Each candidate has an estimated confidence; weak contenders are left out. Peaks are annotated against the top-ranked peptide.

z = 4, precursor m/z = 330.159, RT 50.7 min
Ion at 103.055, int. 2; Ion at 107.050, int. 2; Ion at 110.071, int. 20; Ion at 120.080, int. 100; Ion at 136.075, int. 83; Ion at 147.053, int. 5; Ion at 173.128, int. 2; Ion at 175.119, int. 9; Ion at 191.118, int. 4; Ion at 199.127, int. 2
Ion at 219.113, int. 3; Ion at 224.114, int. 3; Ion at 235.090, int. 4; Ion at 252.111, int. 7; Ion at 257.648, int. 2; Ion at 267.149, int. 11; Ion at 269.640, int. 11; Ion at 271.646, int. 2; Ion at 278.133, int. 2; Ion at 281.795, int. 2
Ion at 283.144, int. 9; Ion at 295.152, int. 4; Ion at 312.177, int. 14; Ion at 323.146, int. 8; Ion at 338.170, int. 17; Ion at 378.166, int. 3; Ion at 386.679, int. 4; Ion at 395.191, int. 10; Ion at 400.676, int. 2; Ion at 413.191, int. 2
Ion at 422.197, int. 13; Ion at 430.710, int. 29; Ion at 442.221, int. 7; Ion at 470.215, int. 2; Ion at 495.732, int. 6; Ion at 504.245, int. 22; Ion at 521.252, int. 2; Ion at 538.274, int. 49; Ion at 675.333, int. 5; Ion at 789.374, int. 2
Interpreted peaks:
175.119: y1+
312.177: y2+
538.274: y4+
269.640: y4++
675.333: y5+
338.170: y5++
789.374: y6+
395.191: y6++
430.710: y7++
504.245: y8++
295.152: y2-NH3+
521.252: y4-NH3+
386.679: y6-NH3++
422.197: y7-NH3++
495.732: y8-NH3++
283.144: a2+
191.118: int(FA-CO)
219.113: int(FA)
224.114: int(NH-CO)
252.111: int(NH)
323.146: int(ANH)
470.215: int(FANH)
110.071: H immonium
120.080: F immonium
136.075: Y immonium
Likeliest peptide: YFFANHPEHR (confidence 0.99)
PTMs: none; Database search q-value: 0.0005; Protein match: GLOBIN domain-containing protein (HPBE_LOCUS21819, A0A183GH14); Location: 56-65; Taxon: Heligmosomoides polygyrus; Neutral mass: 1316.607 Da; Stretches of unproven order: Y1-F2, P7-E8

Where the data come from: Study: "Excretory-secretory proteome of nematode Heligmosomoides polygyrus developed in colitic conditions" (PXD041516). This sample is of Heligmosomoides polygyrus bakeri origin. Recorded for this sample: material: excretory-secretory products; time: L4 stage (6 days post infection). The proteins had been digested by trypsin. Recorded on LTQ Orbitrap Elite.